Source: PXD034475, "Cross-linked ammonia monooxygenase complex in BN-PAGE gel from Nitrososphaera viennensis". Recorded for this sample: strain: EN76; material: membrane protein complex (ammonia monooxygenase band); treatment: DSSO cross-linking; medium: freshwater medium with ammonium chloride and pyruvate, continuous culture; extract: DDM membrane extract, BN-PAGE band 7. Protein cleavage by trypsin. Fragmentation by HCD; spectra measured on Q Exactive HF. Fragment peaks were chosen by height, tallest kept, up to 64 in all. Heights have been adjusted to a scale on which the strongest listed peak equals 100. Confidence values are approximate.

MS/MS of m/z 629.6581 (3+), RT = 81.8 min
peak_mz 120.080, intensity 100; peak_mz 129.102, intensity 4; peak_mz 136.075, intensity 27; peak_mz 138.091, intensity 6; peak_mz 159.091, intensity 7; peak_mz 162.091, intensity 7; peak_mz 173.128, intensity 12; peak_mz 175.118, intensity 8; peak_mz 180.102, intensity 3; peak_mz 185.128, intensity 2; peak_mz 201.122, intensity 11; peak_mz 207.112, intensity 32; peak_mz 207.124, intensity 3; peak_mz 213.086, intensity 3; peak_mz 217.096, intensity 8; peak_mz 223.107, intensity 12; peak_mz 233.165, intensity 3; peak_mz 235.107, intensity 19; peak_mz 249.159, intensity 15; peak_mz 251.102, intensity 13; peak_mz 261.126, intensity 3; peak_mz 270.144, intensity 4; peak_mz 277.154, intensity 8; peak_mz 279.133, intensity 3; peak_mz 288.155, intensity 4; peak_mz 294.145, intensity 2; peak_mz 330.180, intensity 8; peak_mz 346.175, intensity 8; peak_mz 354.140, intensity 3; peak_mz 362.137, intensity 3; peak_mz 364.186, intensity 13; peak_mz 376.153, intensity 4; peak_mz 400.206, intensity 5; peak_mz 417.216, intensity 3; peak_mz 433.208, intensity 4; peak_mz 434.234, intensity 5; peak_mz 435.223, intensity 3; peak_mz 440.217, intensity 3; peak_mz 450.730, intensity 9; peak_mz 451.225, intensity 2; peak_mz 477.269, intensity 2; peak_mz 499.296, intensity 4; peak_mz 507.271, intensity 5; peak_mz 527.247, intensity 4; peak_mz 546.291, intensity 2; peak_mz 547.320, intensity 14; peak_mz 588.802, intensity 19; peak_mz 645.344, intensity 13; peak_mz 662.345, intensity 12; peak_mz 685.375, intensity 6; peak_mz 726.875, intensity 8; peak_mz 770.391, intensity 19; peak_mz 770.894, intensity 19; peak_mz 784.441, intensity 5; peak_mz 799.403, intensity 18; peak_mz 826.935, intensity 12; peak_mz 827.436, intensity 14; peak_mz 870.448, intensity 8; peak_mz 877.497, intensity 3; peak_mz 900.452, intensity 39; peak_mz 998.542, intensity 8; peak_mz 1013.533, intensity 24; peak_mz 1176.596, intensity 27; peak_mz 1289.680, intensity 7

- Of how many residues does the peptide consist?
  16 amino acid residues.

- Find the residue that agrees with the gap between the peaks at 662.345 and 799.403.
  Delta = 137.058; match: histidine (H) (residue mass 137.059).

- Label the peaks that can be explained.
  [(175.12, "y1 +R"), (434.23, "y4 +STA"), (547.32, "y5 +L"), (662.35, "y6 +D"), (799.40, "y7 +H"), (400.21, "y7^2"), (900.45, "y8 +T"), (450.73, "y8^2"), (1013.53, "y9 +I"), (507.27, "y9^2"), (1176.60, "y10 +Y"), (588.80, "y10^2"), (1289.68, "y11 +I"), (645.34, "y11^2"), (726.88, "y12^2 +Y"), (770.39, "y13^2 +S"), (826.94, "y14^2 +L"), (870.45, "y15^2 +S"), (235.11, "b2 +FS"), (435.22, "b4 +LS"), (217.10, "b2-H2O"), (330.18, "b3-H2O"), (417.22, "b4-H2O"), (207.11, "a2"), (173.13, "SL-CO internal"), (201.12, "SL internal"), (223.11, "SY-CO internal"), (249.16, "YI-CO internal"), (251.10, "SY internal"), (270.14, "SLS-H2O internal"), (277.15, "YI internal"), (288.16, "SLS internal"), (346.18, "LSY-H2O internal"), (354.14, "THD internal"), (364.19, "LSY internal"), (440.22, "YIY internal"), (477.27, "LSYI internal"), (527.25, "SYIY internal"), (120.08, "F immonium"), (136.08, "Y immonium"), (770.89, "y13^2 13C"), (827.44, "y14^2 13C")]

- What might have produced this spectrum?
  FSLSYIYITHDLSTAR
Estimated confidence: high
Not ruled out: none

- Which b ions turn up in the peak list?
  b2 and b4.

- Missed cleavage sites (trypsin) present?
  Missed sites: 0.